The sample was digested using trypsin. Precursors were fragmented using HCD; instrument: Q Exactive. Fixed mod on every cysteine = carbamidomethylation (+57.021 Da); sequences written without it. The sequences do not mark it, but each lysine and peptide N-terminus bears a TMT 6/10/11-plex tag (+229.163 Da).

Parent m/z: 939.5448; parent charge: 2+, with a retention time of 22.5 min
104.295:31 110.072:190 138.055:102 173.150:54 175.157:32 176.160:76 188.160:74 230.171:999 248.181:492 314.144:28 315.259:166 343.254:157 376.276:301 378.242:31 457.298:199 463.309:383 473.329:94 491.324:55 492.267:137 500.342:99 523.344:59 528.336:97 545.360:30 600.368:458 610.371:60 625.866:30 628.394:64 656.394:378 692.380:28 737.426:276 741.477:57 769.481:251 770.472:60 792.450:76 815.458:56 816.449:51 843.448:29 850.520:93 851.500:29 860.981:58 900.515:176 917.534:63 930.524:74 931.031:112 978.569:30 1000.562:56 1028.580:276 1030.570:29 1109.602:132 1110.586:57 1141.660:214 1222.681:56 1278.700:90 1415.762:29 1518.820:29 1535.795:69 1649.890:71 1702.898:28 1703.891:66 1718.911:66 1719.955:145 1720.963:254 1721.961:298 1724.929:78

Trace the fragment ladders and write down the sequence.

The neutral mass is 1877.075 Da for the 2+ precursor at m/z 939.5448.

From the C-terminus, the y series, with water plus one proton (19.018) as its origin:
y1 376.276: +357.258 = K(+229.16)
y2 463.309: +87.033 = S
y3 600.368: +137.059 = H
y4 737.426: +137.058 = H
y5 850.520: +113.094 = L/I
y6 978.569: +128.049 = Q
y7 1109.602: +131.033 = M
y8 1222.681: +113.079 = L/I
The last y ion falls 655.40 short of MH+, which corresponds to a gap, not read here

b fragments, read from the N-terminus, starting with one proton (1.007):
b1 343.254: +342.247 = L/I with the terminal +229.16
b2 457.298: +114.044 = N
b3 528.336: +71.038 = A
b4 656.394: +128.058 = Q
b5 769.481: +113.087 = L/I
b6 900.515: +131.034 = M
b7 1028.580: +128.065 = Q
b8 1141.660: +113.080 = L/I
b10 1415.762: +274.102 = a gap consistent with H + H
Mass difference, last b ion to MH+ minus H2O: 444.31 = a gap (could be K(+229.16) + S, in either order)

The match is INAQIMQLHHSK (calculated mass 1877.071 Da). The mass differences alone cannot distinguish L from I.

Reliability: 99%
Fragment ions: whole tag (230.17), y3 (600.37), y2 (463.31), b4 (656.39), y1 (376.28), y4 (737.43), b7 (1028.58), b5 (769.48), b8 (1141.66), b2 (457.30), imm H (110.07), b6 (900.52), a1 (315.26), b1 (343.25), y7 (1109.60), precursor-NH3++ (931.03), a3 (500.34), b3 (528.34), y5 (850.52), a4 (628.39), a5 (741.48), y8 (1222.68), y6 (978.57), b10 (1415.76), y11-NH3 (1518.82), int NAQ (314.14)